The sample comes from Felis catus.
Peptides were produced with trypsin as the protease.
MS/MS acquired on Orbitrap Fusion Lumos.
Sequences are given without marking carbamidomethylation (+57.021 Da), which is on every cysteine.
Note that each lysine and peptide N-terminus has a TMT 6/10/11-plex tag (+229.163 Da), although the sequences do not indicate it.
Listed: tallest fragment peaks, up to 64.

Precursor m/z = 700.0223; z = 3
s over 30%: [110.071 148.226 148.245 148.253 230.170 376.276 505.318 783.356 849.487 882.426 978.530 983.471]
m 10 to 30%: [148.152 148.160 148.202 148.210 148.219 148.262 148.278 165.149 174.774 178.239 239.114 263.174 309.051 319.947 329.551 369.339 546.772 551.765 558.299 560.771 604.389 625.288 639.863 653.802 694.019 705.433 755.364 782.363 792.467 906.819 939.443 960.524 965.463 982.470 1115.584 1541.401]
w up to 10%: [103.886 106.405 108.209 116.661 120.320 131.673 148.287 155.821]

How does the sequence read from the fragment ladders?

Given a precursor m/z of 700.0223 and a charge of 3+, the neutral mass equals 2097.045 Da.

From a start of water plus a proton (19.018), the y ions read from the C-terminal end:
y1 376.276: +357.258 = K(+229.16)
y2 505.318: +129.042 = E
y3 604.389: +99.071 = V
y4 705.433: +101.044 = T
y5 792.467: +87.034 = S
y6 849.487: +57.020 = G
y7 978.530: +129.043 = E
y8 1115.584: +137.054 = H
Interval from the last y ion to the full peptide (MH+): 982.47 = residues not identified by this step

b ions: N-terminus first, starting mass one proton (1.007):
b(n) 783.356: +782.349 = residues not identified by this step
b(n) 882.426: +99.070 = V
b(n) 983.471: +101.045 = T

So far the sequence reads {782.349}VTHEGSTVEK, with masses in place of the unread parts.

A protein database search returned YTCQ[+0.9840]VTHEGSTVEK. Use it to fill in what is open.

782.349: [+229.1629]-YTC[+57.0215]Q[+0.9840], 782.347 by calculation
Total: 2097.045 Da calculated, 2097.045 Da from the precursor.

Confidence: 95%
Ion assignments:
376.276: y1
505.318: y2
604.389: y3
705.433: y4
792.467: y5
849.487: y6
978.530: y7
1115.584: y8
558.299: y8++
783.356: b4
882.426: b5
983.471: b6
560.771: b7++
625.288: b8++
653.802: b9++
960.524: y7-H2O
965.463: b6-H2O
551.765: b7-H2O++
755.364: a4
694.019: prec-H2O+++
239.114: int TH
110.071: Imm-H
230.170: intact tag